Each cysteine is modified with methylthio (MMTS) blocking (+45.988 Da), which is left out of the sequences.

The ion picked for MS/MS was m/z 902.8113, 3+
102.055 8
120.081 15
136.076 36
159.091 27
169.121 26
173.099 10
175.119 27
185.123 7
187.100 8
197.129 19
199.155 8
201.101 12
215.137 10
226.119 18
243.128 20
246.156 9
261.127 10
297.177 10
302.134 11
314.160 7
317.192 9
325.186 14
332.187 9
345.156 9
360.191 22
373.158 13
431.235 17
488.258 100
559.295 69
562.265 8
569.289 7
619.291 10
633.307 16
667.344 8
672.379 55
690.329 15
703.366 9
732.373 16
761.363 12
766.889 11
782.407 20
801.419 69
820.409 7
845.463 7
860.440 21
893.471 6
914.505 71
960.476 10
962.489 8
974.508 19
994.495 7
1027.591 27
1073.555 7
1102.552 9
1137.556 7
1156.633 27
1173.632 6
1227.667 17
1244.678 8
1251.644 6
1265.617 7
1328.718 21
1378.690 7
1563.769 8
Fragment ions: 175.119: y1 +R; 246.156: y2 +A; 317.192: y3 +A; 431.235: y4 +N; 559.295: y6 +AG; 672.379: y7 +L; 801.419: y8 +E; 914.505: y9 +L; 1027.591: y10 +I; 1156.633: y11 +E; 1227.667: y12 +A; 1328.718: y13 +T; 226.119: b3 +GAP; 325.186: b4 +V; 488.258: b5 +Y; 619.291: b6 +M; 690.329: b7 +A; 761.363: b8 +A; 860.440: b9 +V; 1102.552: b11 +LE; 1265.617: b12 +Y; 1378.690: b13 +L; 197.129: internal PV; 215.137: internal LT; 302.134: internal TAE; 360.191: internal PVY; 562.265: internal PVYMA; 633.307: internal PVYMAA; 102.055: Imm-E; 136.076: Imm-Y
First choice: GAPVYMAAVLEYLTAEILELAGNAAR
ID confidence: 99%
Formula: C122H196N30O37S
Error: +0.8 ppm
Matched intensity: 67%
Cleavages seen: 21 of 25
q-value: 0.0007
Stretches of unproven order: G1-P3, L10-E11, A21-G22

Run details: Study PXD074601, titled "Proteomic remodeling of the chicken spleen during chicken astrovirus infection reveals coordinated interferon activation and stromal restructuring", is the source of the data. Sample from Gallus gallus. Sample conditions: strain: specific-pathogen-free White Leghorn; material: spleen; time: 4 days post-infection. Digest: trypsin. The measurements were made on Q Exactive.